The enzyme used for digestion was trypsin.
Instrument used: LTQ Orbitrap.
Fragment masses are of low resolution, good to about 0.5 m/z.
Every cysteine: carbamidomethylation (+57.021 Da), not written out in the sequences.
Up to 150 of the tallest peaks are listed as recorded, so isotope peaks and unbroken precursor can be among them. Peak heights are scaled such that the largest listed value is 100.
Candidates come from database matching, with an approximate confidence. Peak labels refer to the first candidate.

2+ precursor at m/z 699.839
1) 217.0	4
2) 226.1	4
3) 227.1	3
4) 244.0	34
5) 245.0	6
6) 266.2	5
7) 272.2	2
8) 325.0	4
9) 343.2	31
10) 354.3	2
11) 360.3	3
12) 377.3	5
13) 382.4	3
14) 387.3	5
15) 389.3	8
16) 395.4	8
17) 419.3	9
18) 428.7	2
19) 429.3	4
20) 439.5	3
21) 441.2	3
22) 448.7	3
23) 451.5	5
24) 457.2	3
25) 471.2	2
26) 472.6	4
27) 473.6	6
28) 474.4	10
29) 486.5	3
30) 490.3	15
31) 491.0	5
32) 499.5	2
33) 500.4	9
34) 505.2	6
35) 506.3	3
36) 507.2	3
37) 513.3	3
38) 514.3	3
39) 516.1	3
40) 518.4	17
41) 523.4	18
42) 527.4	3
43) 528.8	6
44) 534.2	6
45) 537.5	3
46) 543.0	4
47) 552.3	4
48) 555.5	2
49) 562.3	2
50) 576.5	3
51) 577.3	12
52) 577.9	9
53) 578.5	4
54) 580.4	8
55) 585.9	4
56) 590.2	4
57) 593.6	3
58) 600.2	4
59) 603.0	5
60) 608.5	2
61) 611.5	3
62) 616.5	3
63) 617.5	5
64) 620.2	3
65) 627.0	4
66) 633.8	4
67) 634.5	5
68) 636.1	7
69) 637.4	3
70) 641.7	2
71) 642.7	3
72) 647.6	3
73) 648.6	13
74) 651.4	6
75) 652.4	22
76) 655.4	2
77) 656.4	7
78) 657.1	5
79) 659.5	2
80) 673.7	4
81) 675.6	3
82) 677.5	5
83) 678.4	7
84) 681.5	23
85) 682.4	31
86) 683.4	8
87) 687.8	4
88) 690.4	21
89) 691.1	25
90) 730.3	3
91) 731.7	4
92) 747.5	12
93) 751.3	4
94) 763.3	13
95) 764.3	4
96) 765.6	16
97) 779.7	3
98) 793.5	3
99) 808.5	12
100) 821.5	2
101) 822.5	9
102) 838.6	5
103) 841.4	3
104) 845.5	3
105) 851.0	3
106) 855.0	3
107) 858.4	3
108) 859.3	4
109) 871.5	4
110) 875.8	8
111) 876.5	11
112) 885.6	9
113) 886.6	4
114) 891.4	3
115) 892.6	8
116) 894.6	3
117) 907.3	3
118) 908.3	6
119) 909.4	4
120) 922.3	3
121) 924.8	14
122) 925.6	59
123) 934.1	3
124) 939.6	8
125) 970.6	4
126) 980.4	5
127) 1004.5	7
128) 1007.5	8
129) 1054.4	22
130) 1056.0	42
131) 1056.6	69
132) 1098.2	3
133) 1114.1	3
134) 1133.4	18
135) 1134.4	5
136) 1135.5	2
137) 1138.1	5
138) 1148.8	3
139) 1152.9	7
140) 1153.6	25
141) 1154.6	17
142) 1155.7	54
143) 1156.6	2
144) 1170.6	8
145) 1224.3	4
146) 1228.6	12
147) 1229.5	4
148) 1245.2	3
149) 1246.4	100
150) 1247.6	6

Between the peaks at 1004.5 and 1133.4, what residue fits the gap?
A difference of 128.9 is observed; it matches glutamate (E), residue mass 129.0.

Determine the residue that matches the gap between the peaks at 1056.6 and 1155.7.
Here the gap is 99.1, a match for valine (V) with its residue mass of 99.1.

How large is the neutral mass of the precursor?
The value is 1397.663 Da, the product of (m/z − 1.00728) and 2.

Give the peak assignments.
395.4 y3, 523.4 y4, 652.4 y5, 765.6 y6, 925.6 y7, 1056.6 y8, 1155.7 y9, 244.0 b2, 343.2 b3, 474.4 b4, 876.5 b7, 1004.5 b8, 1133.4 b9, 377.3 y3-H2O, 226.1 b2-H2O, 457.2 b4-NH3, 730.3 b6-NH3, 858.4 b7-H2O, 1228.6 b10-H2O, 747.5 b6 or y6-H2O, 691.1 parent-H2O²⁺, 1134.4 b9 isotope, 1156.6 y9 isotope

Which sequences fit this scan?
{"DQVMCIEQEIK[Label:13C(6)]": "very high"}

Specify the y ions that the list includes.
y3, y4, y5, y6, y7, y8 and y9.